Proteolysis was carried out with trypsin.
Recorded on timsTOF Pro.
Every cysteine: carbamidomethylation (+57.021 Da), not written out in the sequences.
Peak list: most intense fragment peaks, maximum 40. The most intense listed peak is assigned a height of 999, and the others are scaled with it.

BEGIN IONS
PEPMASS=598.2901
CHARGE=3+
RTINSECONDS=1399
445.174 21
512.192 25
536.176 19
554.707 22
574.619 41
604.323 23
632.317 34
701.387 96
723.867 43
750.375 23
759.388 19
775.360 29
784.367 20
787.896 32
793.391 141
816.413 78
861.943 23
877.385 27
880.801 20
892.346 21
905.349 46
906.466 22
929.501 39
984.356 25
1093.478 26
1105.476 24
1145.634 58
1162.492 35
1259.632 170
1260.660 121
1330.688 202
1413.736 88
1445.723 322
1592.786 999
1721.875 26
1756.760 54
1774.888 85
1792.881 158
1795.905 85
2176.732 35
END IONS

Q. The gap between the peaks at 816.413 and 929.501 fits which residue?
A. Here the gap is 113.088, a match for leucine or isoleucine (L/I) with its residue mass of 113.084.

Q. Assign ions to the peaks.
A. 604.323 (y6), 701.387 (y7 +P), 816.413 (y8 +D), 929.501 (y9 +L), 1259.632 (y12 +N(deam)SK), 1330.688 (y13 +A), 1445.723 (y14 +D), 1592.786 (y15 +F), 574.619 (y16^3 +E), 787.896 (y15-18^2), 445.174 (b4-18)

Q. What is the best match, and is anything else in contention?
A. AEFDAN(deam)SKLDPESGLAK (confidence 95%)